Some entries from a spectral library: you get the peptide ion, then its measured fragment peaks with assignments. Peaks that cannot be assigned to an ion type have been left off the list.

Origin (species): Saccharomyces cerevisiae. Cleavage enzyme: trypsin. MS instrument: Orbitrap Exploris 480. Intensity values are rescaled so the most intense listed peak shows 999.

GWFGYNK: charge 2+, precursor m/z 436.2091
120.081: 359 immonium F
129.102: 375 y1-H2O
130.087: 88 y1-NH3
136.076: 386 immonium Y
147.113: 175 y1
159.093: 100 immonium W
216.114: 999 a2
244.108: 570 b2
244.132: 139 y2-NH3
261.157: 388 y2
278.114: 103 YN internal
424.218: 102 y3
481.239: 435 y4
628.308: 786 y5
Match confidence: 0.99